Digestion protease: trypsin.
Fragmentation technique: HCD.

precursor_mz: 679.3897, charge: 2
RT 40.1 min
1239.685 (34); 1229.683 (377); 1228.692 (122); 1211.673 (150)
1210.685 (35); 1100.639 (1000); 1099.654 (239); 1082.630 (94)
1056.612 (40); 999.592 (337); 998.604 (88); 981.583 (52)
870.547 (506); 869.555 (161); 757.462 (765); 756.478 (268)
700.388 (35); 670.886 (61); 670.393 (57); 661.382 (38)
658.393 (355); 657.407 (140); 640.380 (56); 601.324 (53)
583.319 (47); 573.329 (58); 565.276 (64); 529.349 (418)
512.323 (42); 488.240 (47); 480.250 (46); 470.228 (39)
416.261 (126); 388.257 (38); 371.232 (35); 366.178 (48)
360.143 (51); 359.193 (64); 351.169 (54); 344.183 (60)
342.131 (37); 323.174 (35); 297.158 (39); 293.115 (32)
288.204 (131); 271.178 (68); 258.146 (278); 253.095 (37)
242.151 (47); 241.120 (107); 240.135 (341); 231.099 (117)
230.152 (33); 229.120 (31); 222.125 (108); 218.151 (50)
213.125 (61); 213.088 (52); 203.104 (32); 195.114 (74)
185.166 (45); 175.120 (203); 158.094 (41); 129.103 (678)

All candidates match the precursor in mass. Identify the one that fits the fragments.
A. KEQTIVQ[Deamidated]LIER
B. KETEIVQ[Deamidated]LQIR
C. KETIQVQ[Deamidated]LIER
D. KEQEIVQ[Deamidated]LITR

Result: B, KETEIVQ[Deamidated]LQIR. Totals of matched b and y ions: 4 for A, 15 for B, 6 for C and 5 for D.

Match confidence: 0.99
Peak identities: 1100.64 y9, 757.46 y6, 870.55 y7, 529.35 y4, 1229.68 y10, 658.39 y5, 240.14 b2-H2O, 999.59 y8, 258.15 b2, 175.12 y1, 1211.67 y10-H2O, 288.20 y2, 416.26 y3, 231.10 ET internal, 241.12 b2-NH3, 1082.63 y9-H2O, 271.18 y2-NH3, 359.19 b3, 670.89 precursor-NH3++, 344.18 TEI internal, 573.33 a5, 670.39 precursor-H2O++, 601.32 b5, 981.58 y8-H2O, 213.09 ET-H2O internal, 360.14 ETE internal, 242.15 LQ internal, 488.24 b4, 583.32 b5-H2O, 512.32 y4-NH3, 158.09 y1-NH3, 470.23 b4-H2O, 342.13 ETE-H2O internal, 700.39 b6, 230.15 a2, 203.10 ET-CO internal, 229.12 VQ[Deamidated] internal